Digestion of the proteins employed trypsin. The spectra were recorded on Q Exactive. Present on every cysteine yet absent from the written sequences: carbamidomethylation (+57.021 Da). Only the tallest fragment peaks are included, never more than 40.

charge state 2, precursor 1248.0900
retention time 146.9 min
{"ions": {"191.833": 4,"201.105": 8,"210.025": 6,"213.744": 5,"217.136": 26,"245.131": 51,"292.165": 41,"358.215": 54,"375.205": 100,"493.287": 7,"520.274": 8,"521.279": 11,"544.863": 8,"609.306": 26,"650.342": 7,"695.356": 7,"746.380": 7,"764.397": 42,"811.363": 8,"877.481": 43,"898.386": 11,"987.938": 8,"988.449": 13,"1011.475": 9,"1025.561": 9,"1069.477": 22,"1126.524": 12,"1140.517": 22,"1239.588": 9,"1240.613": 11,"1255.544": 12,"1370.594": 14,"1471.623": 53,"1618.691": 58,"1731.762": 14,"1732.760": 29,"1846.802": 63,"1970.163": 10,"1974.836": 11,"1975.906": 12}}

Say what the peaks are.
217.136  a2
245.131  b2
292.165  internal-YK
358.215  b3
375.205  y3
520.274  internal-IYKD
521.279  b4
609.306  y5
746.380  b6-H2O
764.397  b6
811.363  y7
877.481  b7
898.386  y8
987.938  y17++
1011.475  y9
1069.477  y18++
1140.517  y10
1239.588  precursor-NH3++
1240.613  b10
1255.544  y11
1471.623  y13
1618.691  y14
1731.762  y15
1846.802  y16

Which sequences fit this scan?
  MLIYKDIFTDDELSSDSFPMK (prob. 99%)